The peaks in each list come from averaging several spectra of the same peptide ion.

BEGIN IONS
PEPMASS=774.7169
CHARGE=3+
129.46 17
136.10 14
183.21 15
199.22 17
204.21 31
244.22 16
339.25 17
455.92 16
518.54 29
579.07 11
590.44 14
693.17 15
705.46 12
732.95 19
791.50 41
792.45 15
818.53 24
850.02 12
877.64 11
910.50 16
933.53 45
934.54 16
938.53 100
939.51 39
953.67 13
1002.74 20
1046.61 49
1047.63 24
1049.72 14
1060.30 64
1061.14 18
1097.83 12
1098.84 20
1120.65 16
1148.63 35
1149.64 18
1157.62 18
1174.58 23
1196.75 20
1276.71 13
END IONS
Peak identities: 136.10: immonium Y, 204.21: y(2), 518.54: b(8)²⁺, 579.07: y(10)-H2O²⁺, 590.44: y(5), 693.17: y(12)²⁺, 705.46: y(6), 791.50: b(6), 792.45: b(6) iso1, 818.53: y(7), 910.50: a(7), 933.53: y(8), 934.54: y(8) iso1, 938.53: b(7), 939.51: b(7) iso1, 1002.74: b(16)²⁺, 1046.61: y(9), 1047.63: y(9) iso1, 1060.30: b(17)²⁺, 1148.63: b(9), 1149.64: b(9) iso1, 1157.62: y(10)-NH3, 1174.58: y(10), 1276.71: b(10)
Candidates, best first:
  INDRYEFPLQLDLDRDN(deam)GK [confident]
PTMs: deamidation on N17
Chemical formula: C101H156N28O35
Matched intensity: 73%
Bond coverage: 11 of 18
Order not shown by the fragments: I1-E6, R15-D16, G18-K19

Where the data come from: Taxon: Zea mays. Fragment ions were generated by HCD. Fragment m/z values are accurate only to about 0.5.